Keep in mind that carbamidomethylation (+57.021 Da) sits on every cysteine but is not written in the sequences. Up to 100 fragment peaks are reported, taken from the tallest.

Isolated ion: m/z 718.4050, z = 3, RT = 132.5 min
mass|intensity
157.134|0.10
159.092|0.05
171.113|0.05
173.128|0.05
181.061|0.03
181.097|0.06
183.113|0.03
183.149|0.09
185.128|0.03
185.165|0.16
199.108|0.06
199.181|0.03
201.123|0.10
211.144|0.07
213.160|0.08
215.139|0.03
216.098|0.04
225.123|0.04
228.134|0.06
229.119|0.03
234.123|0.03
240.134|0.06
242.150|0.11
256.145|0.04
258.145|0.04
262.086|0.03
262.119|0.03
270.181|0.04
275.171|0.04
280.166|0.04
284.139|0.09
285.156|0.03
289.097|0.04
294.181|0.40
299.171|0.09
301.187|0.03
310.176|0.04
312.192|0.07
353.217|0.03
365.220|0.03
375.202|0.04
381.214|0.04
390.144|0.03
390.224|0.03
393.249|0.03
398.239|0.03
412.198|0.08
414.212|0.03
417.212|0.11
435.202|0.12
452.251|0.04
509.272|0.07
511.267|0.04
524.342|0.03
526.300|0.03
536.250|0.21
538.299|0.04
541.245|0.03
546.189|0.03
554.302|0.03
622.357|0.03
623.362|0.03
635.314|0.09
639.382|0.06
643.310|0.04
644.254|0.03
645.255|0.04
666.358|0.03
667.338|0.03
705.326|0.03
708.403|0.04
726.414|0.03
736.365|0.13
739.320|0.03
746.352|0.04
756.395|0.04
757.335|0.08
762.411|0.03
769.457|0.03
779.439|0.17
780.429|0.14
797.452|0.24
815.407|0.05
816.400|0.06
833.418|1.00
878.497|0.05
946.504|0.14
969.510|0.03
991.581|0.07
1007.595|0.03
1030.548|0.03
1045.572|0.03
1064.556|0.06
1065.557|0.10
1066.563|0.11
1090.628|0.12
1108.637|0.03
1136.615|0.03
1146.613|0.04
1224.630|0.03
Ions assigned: 275.17 y2 | 435.20 y3 | 536.25 y4 | 635.31 y5 | 736.37 y6 | 833.42 y7 | 417.21 y7++ | 946.50 y8 | 1045.57 y9 | 1146.61 y10 | 242.15 b2 | 299.17 b3 | 526.30 b5 | 639.38 b6 | 726.41 b7 | 797.45 b8 | 1007.60 b10 | 1108.64 b11 | 258.15 y2-NH3 | 815.41 y7-H2O | 816.40 y7-NH3 | 225.12 b2-NH3 | 509.27 b5-NH3 | 622.36 b6-NH3 | 708.40 b7-H2O | 779.44 b8-H2O | 780.43 b8-NH3 | 1090.63 b11-H2O | 769.46 a8 | 171.11 internal GL | 173.13 internal LS-CO | 181.10 internal PT-H2O | 183.11 internal LS-H2O | 183.15 internal PL-CO | 199.11 internal PT | 201.12 internal LS | 211.14 internal PL | 215.14 internal LT | 228.13 internal LN | 262.09 internal TC | 285.16 internal GLN | 289.10 internal CQ | 294.18 internal PLT-H2O | 312.19 internal PLT | 390.14 internal TCQ | 398.24 internal GLNL | 524.34 internal PLTVL
Candidates, best first:
1. LQGLNLSAPLTVLPTVTCQK - 0.99
Elemental formula: C95H165N25O29S; Precursor mass error: +0.3 ppm; Intensity explained: 66%; Bond coverage: 15 of 19; Precursor neutral mass: 2152.193 Da; Residues whose order the peaks leave open: L1-Q2, L4-N5, P9-L10, Q19-K20
Probably mixed in: IVGGDDAEVASAPWQVMLYK [z=3] - 213.16 b2 | 270.18 b3 | 310.18 y2 | 554.30 y4 | 757.34 b8 | 1064.56 y8

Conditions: Source organism: Dicentrarchus labrax. Recorded for this sample: material: liver; time: 85 days of feeding. Cleaved with trypsin. Instrument: Q Exactive.